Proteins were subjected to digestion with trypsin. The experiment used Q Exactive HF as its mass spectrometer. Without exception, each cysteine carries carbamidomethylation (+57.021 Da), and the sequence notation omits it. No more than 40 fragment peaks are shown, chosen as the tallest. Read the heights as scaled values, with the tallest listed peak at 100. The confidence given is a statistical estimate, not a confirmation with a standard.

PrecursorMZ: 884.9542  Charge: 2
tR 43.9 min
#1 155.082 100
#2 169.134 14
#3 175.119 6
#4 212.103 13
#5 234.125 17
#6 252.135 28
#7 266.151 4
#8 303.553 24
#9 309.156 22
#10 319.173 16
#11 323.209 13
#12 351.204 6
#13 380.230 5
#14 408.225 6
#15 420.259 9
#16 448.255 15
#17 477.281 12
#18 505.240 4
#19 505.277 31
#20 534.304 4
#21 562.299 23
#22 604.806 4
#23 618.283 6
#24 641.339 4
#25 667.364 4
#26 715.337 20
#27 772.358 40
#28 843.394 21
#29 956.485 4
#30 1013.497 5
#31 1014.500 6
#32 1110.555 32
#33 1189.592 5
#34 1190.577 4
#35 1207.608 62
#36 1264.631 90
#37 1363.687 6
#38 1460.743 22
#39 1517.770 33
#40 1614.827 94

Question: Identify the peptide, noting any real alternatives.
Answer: GPPGPVGPPGLAGPP[+15.9949]GESGR
Probability correct: 0.90

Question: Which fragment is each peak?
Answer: 175.119 y1, 319.173 y3, 505.240 y5, 618.283 y6, 715.337 y7, 772.358 y8, 843.394 y9, 956.485 y10, 1013.497 y11, 1110.555 y12, 1207.608 y13, 1264.631 y14, 1363.687 y15, 1460.743 y16, 1517.770 y17, 1614.827 y18, 155.082 b2, 252.135 b3, 309.156 b4, 505.277 b6, 562.299 b7, 1189.592 y13-H2O, 1190.577 y13-NH3, 234.125 b3-H2O, 641.339 b8-H2O, 477.281 a6, 534.304 a7, 351.204 PGPV internal, 408.225 PGPVG internal, 448.255 PPGPV internal

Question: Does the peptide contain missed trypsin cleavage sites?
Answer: None.

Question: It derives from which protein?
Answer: Collagen type I alpha 1 chain (COL1A1, A0A9L0RB71), residues 986 to 1005.

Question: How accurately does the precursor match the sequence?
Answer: The calculated m/z comes out at 884.9525, for an error of +1.9 ppm.

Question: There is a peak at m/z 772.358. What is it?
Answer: Ion y8 is the peak at m/z 772.358: the last 8 residues (GPPGESGR), charge 1+.